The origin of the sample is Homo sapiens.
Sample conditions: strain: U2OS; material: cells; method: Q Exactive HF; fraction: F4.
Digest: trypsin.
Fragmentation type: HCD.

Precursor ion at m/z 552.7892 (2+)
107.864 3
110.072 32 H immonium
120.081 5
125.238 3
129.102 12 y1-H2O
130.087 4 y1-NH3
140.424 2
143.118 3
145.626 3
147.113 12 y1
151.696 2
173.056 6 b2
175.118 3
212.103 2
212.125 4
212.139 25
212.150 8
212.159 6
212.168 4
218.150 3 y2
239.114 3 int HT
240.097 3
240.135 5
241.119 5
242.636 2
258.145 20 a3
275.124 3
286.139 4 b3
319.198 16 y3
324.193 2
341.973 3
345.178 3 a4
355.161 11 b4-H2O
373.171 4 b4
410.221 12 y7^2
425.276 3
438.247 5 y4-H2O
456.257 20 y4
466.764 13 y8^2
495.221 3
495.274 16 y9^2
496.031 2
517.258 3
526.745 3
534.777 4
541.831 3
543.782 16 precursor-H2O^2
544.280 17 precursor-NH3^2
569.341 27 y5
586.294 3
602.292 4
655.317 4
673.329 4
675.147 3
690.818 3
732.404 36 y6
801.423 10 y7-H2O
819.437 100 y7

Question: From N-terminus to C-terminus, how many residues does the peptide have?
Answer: A total of 10 residues.

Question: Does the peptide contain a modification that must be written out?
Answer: Yes, list deamidation on N1.

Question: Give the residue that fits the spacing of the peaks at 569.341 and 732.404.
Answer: The residue matching the gap of 163.063 is tyrosine (Y), residue mass 163.063.

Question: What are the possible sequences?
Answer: N[Deamidated]GLSYLHTAK [0.99]

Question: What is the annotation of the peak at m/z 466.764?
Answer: The m/z 466.764 peak is y8^2, meaning the last 8 residues (LSYLHTAK), charge 2+.

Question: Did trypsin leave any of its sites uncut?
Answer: No missed cleavages.

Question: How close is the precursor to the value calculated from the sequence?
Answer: Expected m/z 552.7878; deviation +2.5 ppm.

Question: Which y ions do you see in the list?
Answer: y1, y2, y3, y4, y5, y6, y7, y8 and y9.